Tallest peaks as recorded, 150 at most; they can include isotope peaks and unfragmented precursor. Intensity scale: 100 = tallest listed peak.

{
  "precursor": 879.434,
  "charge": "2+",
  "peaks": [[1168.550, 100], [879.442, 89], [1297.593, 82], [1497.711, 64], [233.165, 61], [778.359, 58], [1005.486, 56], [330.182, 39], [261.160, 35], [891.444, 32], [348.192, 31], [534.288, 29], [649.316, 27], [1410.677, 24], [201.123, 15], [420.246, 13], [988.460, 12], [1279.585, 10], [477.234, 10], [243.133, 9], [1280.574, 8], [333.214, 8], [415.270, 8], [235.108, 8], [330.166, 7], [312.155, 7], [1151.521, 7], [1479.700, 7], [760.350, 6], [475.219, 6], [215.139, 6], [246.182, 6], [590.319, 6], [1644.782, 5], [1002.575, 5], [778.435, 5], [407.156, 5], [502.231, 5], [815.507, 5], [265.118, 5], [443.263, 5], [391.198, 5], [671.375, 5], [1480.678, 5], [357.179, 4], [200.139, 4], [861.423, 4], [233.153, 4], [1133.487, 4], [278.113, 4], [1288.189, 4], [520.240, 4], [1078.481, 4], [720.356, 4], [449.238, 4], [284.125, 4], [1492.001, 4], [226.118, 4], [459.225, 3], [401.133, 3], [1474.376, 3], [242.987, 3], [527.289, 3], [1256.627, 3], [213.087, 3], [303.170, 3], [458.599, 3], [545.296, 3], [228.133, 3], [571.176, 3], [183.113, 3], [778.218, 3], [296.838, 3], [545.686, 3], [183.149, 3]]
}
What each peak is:
183.113,int SL-H2O
200.139,int NI-CO
201.123,int SL
215.139,int LE-CO
228.133,int NI
233.165,a2
235.108,int FS
243.133,int LE
246.182,y2
261.160,b2
278.113,int YN
312.155,int SLE-H2O
330.166,int SLE
330.182,b3-H2O
333.214,y3
348.192,b3
357.179,int NIE
391.198,int YNI
407.156,int EYN
420.246,y4
443.263,b4-H2O
477.234,int FSLE
520.240,int LEYN
534.288,y5
590.319,b5
649.316,y6
760.350,y7-H2O
778.359,y7
891.444,y8
988.460,y9-NH3
1005.486,y9
1151.521,y10-NH3
1168.550,y10
1279.585,y11-H2O
1297.593,y11
1410.677,y12
1479.700,y13-H2O
1480.678,y13-NH3
1497.711,y13
1644.782,y14
Putative peptide: IFSLEYNIEDNSSVK, 0.99
Elemental formula: C78H120N18O28
Cleavages seen: 13 of 14
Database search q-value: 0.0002
Species: Saccharomyces cerevisiae
Order taken from the database: V14-K15

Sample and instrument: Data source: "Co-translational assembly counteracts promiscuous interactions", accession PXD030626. Origin (species): Saccharomyces cerevisiae. Sample conditions: material: affinity pull-down eluate. The digest was prepared with trypsin. MS/MS acquired on Orbitrap Fusion Lumos. Multiply charged fragments may be listed at their singly charged m/z, since the data were charge-deconvoluted.